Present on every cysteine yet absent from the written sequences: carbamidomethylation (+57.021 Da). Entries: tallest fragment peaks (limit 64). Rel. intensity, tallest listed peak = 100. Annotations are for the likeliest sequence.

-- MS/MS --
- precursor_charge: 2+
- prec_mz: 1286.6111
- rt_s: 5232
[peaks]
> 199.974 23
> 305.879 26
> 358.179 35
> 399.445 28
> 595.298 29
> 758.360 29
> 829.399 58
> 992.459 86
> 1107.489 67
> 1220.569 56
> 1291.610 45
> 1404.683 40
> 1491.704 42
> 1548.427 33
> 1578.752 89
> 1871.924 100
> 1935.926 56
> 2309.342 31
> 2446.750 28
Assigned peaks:
mz,ion
595.298,y_4+
758.360,y_5+ +Y
829.399,y_6+ +A
992.459,y_7+ +Y
1107.489,y_8+ +D
1220.569,y_9+ +L
1291.610,y_10+ +A
1404.683,y_11+ +L
1491.704,y_12+ +S
1578.752,y_13+ +S
1935.926,y_16+ +PLM[Oxidation]
1871.924,y_16-CH4SO+
358.179,internal PLM[Oxidation]
Top candidate: FSSDLSPLM[Oxidation]SSLALDYAYCIFR
P(correct): 99%
PTMs: oxidation on M9; Calculated monoisotopic mass: 2571.2025 Da; Error: +2.0 ppm; Explained intensity: 81%; From protein: Nephrocystin 3-like N-terminal domain-containing protein (ASPBRDRAFT_162737, A0A1L9U5M6); Position in protein: 1146-1167; Residues the ladder does not order: F1-S6, P7-M9, C19-R22

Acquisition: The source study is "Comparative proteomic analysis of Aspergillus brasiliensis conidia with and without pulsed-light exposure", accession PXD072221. organism=Aspergillus brasiliensis CBS 101740. Conditions of this sample: strain: CBS 101740; material: conidia; treatment: pulsed light; dose: 1.24 J/cm2. Digest: trypsin. Note that the instrument was Q Exactive HF.